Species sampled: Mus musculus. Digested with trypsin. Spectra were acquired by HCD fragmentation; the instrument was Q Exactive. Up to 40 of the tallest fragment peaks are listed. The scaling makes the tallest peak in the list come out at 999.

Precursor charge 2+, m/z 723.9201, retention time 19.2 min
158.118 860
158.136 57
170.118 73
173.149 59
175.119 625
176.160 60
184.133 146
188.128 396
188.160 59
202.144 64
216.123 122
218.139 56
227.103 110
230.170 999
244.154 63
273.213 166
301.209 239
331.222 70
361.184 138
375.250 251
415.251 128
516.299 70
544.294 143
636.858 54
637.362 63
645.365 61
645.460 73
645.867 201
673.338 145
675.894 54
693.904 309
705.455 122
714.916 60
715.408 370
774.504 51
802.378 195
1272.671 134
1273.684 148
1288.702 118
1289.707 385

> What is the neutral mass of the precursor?
The calculation (m/z − 1.00728) × 2 returns 1445.826 Da.

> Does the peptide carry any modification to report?
Yes - a TMT 6/10/11-plex tag on the N-terminus and a TMT 6/10/11-plex tag on K7.

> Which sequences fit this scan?
1. (+229.16)-ANEEELK(+229.16)R	near certain

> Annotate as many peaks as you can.
175.119 = y1 +R, 645.460 = y3 +LK(+229.16), 774.504 = y4 +E, 301.209 = b1 +(+229.16)-A, 415.251 = b2 +N, 544.294 = b3 +E, 673.338 = b4 +E, 802.378 = b5 +E, 636.858 = b7^2 +LK(+229.16), 273.213 = a1, 516.299 = a3, 714.916 = precursor-H2O^2, 715.408 = precursor-NH3^2, 230.170 = whole tag, 637.362 = b7^2+i

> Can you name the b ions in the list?
b1, b2, b3, b4, b5 and b7.

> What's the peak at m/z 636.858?
The signal at m/z 636.858 is annotated b7^2: the first 7 residues (ANEEELK), charge 2+.

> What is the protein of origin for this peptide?
26S proteasome non-ATPase regulatory subunit 6 (Psmd6, Q99JI4), residues 76 to 83.

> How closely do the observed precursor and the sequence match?
The expected m/z is 723.9195, making the error +0.9 ppm.